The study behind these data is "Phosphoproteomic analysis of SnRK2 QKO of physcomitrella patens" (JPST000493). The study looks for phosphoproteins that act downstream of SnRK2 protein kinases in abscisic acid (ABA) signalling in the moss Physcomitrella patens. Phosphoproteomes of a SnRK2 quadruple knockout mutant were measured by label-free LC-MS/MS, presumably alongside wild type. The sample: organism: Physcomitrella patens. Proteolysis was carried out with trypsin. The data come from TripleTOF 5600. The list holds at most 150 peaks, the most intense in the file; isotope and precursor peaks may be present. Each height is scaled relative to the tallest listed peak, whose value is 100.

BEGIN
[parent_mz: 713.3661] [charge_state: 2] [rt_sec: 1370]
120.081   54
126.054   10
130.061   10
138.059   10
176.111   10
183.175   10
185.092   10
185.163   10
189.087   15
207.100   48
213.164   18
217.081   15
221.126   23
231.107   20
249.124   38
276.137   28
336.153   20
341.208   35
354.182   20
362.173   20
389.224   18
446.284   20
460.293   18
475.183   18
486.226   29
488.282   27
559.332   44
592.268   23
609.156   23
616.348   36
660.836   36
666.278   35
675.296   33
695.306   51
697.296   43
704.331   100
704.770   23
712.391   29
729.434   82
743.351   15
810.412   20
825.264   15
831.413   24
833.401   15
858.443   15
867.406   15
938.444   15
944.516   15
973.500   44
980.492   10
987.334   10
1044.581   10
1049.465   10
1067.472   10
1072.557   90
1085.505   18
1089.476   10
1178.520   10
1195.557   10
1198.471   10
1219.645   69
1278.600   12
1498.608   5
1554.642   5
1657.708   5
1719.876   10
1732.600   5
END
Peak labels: 207.100 y2 +TS, 697.296 y6, 867.406 y8 +GI, 938.444 y9 +A, 1085.505 y10 +F, 488.282 b4, 559.332 b5 +A, 616.348 b6 +G, 729.434 b7 +I, 973.500 b9 +ED, 1072.557 b10 +V, 1219.645 b11 +F, 189.087 y2-H2O, 336.153 y3-H2O, 1195.557 y11-H2O, 185.163 a2, 460.293 a4, 221.126 int FT-CO, 249.124 int FT, 362.173 int DVF, 120.081 imm. F
Putative peptide: VLQFAGIEDVFTS (0.99)
Elemental formula: C66H100N14O21; Calculated mass: 1424.7187 Da; Mass error: -0.8 ppm; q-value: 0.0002; Neutral mass: 1424.718 Da